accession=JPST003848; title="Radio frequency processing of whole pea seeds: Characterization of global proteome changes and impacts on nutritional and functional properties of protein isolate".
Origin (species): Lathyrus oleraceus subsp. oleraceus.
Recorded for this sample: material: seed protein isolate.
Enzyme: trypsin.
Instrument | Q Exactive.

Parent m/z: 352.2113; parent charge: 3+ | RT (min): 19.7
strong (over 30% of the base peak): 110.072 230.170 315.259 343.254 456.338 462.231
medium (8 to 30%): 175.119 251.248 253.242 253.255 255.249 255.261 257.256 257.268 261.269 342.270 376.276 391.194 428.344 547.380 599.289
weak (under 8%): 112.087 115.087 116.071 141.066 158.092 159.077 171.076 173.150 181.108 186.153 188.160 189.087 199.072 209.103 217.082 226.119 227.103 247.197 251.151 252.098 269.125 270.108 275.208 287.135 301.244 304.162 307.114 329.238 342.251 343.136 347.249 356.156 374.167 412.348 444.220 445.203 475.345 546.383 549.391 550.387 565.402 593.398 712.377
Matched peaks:
ion	m/z
y1	175.119
y2	304.162
y3	391.194
y4	462.231
y5	599.289
y6	712.377
b1	343.254
b2	456.338
b3	593.398
y1-NH3	158.092
y2-NH3	287.135
y3-NH3	374.167
y4-H2O	444.220
y4-NH3	445.203
a1	315.259
a2	428.344
a3	565.402
AS-H2O internal	141.066
AS internal	159.077
HA-CO internal	181.108
SE-CO internal	189.087
SE-H2O internal	199.072
HA internal	209.103
SE internal	217.082
LH internal	251.151
imm H	110.072
imm R-NH3	112.087
intact tag	230.170
Ranking:
  [TMT6plex]-ILHASER (confidence 99%)
Mods: a TMT 6/10/11-plex tag on the N-terminus | Explained intensity: 72% | Cleavages seen: 6 of 6 | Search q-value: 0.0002 | Species: Pisum sativum | Observed mass: 1053.612 Da | Stretches of unproven order: none